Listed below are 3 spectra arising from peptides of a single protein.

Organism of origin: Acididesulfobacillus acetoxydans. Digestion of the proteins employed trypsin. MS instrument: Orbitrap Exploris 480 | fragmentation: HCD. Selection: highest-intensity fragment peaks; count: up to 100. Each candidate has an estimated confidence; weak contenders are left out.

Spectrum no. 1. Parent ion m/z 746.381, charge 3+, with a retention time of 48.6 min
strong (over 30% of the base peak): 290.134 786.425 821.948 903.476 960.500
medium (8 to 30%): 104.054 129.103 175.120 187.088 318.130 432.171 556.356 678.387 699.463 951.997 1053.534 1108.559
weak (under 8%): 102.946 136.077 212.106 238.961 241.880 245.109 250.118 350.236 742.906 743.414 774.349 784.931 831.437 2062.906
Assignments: 175.120 -> y1+, 699.463 -> y6+, 350.236 -> y6++, 556.356 -> y10++, 678.387 -> y12++, 742.906 -> y13++, 786.425 -> y14++, 821.948 -> y15++, 903.476 -> y16++, 960.500 -> y17++, 1053.534 -> y18++, 318.130 -> b2+, 432.171 -> b3+, 951.997 -> y17-NH3++, 290.134 -> a2+, 104.054 -> immonium M, 136.077 -> immonium Y, 743.414 -> y13++ iso1
Candidate: MWNYASEEDAILDALRLAR
ID confidence: near certain

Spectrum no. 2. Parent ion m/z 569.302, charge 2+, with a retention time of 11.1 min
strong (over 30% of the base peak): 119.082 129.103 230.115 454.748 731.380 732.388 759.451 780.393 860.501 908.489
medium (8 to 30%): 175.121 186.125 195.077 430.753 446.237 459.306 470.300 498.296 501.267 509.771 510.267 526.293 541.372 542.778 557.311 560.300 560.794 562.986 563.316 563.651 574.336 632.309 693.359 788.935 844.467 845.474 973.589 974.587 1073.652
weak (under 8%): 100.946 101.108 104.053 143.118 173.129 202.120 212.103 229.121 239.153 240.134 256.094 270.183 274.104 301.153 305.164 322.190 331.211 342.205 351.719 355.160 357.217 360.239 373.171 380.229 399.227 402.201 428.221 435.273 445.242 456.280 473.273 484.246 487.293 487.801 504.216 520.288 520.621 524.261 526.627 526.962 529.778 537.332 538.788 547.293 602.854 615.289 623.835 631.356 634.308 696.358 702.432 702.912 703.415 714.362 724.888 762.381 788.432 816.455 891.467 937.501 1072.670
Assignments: 175.121 -> y1+, 322.190 -> y2+, 435.273 -> y3+, 693.359 -> y5+, 780.393 -> y6+, 908.489 -> y7+, 454.748 -> y7++, 230.115 -> b2+, 445.242 -> b4+, 305.164 -> y2-NH3+, 547.293 -> y4-NH3+, 762.381 -> y6-H2O+, 891.467 -> y7-NH3+, 446.237 -> y7-NH3++, 509.771 -> y8-H2O++, 510.267 -> y8-NH3++, 212.103 -> b2-H2O+, 428.221 -> b4-NH3+, 202.120 -> a2+, 560.300 -> precursor-H2O++, 560.794 -> precursor-NH3++, 101.108 -> immonium K
Candidate: TQKSEELFR
ID confidence: near certain
Likely also present: KGDTVMVITGKDVGRK, 3+, precursor 568.66. Ions: 186.125 -> b2+, 301.153 -> b3+, 360.239 -> y3+, 402.201 -> b4+, 459.306 -> y4+, 501.267 -> b5+, 574.336 -> y5+, 632.309 -> b6+, 702.432 -> y6+, 731.380 -> b7+, 759.451 -> y7+, 844.467 -> b8+, 860.501 -> y8+, 973.589 -> y9+

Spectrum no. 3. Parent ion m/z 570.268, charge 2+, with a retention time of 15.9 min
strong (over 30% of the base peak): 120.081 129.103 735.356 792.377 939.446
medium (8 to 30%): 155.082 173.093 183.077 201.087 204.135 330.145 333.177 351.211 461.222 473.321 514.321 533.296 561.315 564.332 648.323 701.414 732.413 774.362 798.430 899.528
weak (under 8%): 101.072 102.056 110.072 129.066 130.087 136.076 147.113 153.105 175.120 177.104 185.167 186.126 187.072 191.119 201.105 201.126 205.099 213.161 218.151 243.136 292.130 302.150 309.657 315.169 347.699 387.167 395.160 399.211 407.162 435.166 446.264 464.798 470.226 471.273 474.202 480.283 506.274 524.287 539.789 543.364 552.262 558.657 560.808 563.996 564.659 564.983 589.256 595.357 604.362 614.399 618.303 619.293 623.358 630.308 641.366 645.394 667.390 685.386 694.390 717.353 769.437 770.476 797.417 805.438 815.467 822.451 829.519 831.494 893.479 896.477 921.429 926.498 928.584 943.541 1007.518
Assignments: 147.113 -> y1+, 204.135 -> y2+, 333.177 -> y3+, 446.264 -> y4+, 533.296 -> y5+, 648.323 -> y6+, 735.356 -> y7+, 792.377 -> y8+, 939.446 -> y9+, 470.226 -> y9++, 201.087 -> b2+, 129.103 -> y1-H2O+, 130.087 -> y1-NH3+, 186.126 -> y2-H2O+, 315.169 -> y3-H2O+, 630.308 -> y6-H2O+, 774.362 -> y8-H2O+, 921.429 -> y9-H2O+, 461.222 -> y9-H2O++, 183.077 -> b2-H2O+, 330.145 -> b3-H2O+, 387.167 -> b4-H2O+, 474.202 -> b5-H2O+, 102.056 -> a1+, 173.093 -> a2+, 177.104 -> internal FG-CO, 187.072 -> internal EG, 201.126 -> internal SL, 205.099 -> internal FG, 243.136 -> internal LE, 292.130 -> internal FGS, 120.081 -> immonium F
Candidate: EAFGSDSLEGK
ID confidence: near certain

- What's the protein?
  Leucine dehydrogenase (DEACI_2530, A0A8S0WGR4).

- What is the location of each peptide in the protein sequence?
  MWNYASEEDAILDALRLAR (45-63), TQKSEELFR (89-97), EAFGSDSLEGK (164-174).

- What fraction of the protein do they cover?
  Out of 355 residues, 39; that is 11%.